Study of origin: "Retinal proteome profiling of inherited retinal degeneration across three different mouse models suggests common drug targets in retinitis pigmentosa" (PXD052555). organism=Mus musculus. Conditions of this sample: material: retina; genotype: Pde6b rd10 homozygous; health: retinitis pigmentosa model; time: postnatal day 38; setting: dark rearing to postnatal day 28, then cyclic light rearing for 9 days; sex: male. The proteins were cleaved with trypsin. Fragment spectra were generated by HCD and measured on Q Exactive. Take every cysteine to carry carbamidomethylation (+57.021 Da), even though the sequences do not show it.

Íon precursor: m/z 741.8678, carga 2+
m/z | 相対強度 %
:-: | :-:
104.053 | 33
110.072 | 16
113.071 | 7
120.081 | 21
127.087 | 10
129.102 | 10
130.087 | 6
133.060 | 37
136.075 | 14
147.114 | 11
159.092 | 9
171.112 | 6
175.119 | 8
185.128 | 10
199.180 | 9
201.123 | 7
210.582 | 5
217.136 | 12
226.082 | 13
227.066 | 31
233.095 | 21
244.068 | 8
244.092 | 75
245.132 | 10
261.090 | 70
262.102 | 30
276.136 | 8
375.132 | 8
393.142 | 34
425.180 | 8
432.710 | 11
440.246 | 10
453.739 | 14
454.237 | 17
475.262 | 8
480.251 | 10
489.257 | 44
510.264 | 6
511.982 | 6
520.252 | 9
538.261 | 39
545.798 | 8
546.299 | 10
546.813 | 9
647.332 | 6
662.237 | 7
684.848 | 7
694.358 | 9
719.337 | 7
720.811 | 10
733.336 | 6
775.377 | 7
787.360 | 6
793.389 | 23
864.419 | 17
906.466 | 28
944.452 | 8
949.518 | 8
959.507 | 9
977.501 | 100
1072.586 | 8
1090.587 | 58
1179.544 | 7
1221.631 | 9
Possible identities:
- IGEHTPSALAIMEN	99%
Formula: C63H103N17O22S
Calculated monoisotopic mass: 1481.7184 Da
Mass error: +1.8 ppm
Intensity explained: 69%
Cleavages seen: 8 of 13
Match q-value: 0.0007
Species: Mus musculus
Order taken from the database: I1-G2, E3-T5, P6-A8
Assignments:
104.053,imm(M)
110.072,imm(H)
133.060,y1
171.112,b2
185.128,internal-AL
217.136,internal-IM-CO
233.095,internal-ME-CO
244.092,y2-H2O
245.132,internal-IM
261.090,internal-ME
262.102,y2
375.132,y3-H2O
393.142,y3
425.180,internal-GEHT
453.739,b9^2+
480.251,b10-H2O^2+
489.257,b10^2+
510.264,a5
520.252,b5-H2O
538.261,b5
545.798,b11^2+
546.299,b11^2+ isotope
775.377,b8-H2O
793.389,b8
906.466,b9
959.507,b10-H2O
977.501,b10
1072.586,b11-H2O
1090.587,b11
1221.631,b12